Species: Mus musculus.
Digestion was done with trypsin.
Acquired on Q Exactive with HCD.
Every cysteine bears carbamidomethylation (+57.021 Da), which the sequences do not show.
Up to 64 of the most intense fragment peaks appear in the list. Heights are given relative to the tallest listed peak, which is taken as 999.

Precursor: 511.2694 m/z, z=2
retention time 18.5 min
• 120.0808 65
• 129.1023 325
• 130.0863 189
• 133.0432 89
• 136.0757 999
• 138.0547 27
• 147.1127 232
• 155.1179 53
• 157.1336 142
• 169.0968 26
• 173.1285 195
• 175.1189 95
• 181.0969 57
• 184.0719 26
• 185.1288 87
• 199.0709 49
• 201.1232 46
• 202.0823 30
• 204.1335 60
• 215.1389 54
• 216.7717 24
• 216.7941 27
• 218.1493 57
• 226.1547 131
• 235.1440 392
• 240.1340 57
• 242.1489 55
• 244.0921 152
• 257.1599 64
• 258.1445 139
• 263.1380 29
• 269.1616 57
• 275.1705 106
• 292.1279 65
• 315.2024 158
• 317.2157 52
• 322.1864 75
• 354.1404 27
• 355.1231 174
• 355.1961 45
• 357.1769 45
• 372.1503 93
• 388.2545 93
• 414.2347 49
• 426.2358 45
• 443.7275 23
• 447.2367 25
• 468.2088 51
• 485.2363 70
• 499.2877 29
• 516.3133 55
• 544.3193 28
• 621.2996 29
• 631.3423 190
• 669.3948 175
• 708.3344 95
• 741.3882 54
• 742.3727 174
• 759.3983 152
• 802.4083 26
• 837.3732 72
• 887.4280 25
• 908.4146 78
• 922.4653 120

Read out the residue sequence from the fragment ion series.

Given a precursor m/z of 511.2694 and a charge of 2+, the neutral mass equals 1020.524 Da.

y ions in order from the C-terminus, measured from water plus a proton (19.018):
y1 147.1127: +128.0949 = K
y2 275.1705: +128.0578 = Q
y3 388.2545: +113.0840 = L/I
y4 516.3133: +128.0588 = Q
y5 631.3423: +115.0290 = D
y6 759.3983: +128.0560 = Q
y7 922.4653: +163.0670 = Y
Subtract the last y ion from the whole peptide (MH+): 99.07 = V

The matched peptide is VYQDQLQK, calculated mass 1020.524 Da. Telling L from I takes more than these masses.

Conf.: 0.99
Annotation:
129.1023 → y1-H2O
130.0863 → y1-NH3
136.0757 → imm. Y
147.1127 → y1
235.1440 → a2
242.1489 → int. QL
244.0921 → int. QD
257.1599 → y2-H2O
258.1445 → y2-NH3
263.1380 → b2
275.1705 → y2
292.1279 → int. YQ
357.1769 → int. DQL
372.1503 → int. QDQ
388.2545 → y3
485.2363 → int. QDQL
499.2877 → y4-NH3
516.3133 → y4
631.3423 → y5
741.3882 → y6-H2O
742.3727 → y6-NH3
759.3983 → y6
922.4653 → y7